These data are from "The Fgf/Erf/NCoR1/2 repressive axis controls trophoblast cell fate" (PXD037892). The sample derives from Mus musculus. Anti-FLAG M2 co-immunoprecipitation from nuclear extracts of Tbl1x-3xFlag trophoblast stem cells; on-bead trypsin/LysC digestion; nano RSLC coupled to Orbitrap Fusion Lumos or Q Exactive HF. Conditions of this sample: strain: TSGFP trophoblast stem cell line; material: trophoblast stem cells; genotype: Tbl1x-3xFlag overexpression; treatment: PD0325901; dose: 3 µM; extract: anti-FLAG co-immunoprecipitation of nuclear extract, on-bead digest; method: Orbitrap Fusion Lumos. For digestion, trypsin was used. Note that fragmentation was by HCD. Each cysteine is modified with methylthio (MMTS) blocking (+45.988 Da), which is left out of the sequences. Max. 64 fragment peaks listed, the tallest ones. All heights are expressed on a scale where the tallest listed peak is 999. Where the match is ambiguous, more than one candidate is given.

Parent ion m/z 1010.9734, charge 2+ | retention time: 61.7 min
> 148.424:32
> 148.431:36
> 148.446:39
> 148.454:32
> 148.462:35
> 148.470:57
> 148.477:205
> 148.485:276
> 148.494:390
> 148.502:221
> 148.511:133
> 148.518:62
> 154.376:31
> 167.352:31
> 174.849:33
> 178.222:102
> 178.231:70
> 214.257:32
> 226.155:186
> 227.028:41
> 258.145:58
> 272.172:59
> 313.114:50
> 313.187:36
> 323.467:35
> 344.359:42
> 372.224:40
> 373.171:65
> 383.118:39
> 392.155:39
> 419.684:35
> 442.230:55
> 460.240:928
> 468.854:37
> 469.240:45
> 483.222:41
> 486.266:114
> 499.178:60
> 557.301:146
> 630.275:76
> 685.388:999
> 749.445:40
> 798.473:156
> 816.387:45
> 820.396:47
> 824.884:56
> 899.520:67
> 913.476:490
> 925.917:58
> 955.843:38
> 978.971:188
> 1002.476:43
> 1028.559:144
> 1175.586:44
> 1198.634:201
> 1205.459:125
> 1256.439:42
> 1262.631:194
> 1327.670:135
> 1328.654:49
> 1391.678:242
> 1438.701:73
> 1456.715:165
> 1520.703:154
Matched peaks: {"226.155": "internal PK", "258.145": "b3", "313.187": "internal KPS", "373.171": "b4", "442.230": "y4-H2O", "460.240": "y4", "483.222": "b6-H2O", "630.275": "b7", "685.388": "y6", "798.473": "y7", "816.387": "y15-NH3++", "824.884": "y15++", "899.520": "y8", "925.917": "y17++", "978.971": "prec-CH4SO++", "1028.559": "y9", "1175.586": "y10", "1198.634": "y11-CH4SO", "1205.459": "b12-H2O", "1262.631": "y11", "1327.670": "y12-CH4SO", "1391.678": "y12", "1456.715": "y13-CH4SO", "1520.703": "y13"}
Peptide call: LGSDGAEESM[Oxidation]ETLPKPSEK, secure
Modifications: oxidation on M10
Molecular formula: C83H137N21O35S
Calculated monoisotopic mass: 2019.9307 Da
Mass error: +0.8 ppm
Backbone bonds with an ion: 12 of 18
Source protein: Nucleolar RNA helicase 2 (Ddx21, Q9JIK5)
Protein's organism: Mus musculus
Order not shown by the fragments: L1-G2, G5-A6, P14-K15, P16-K19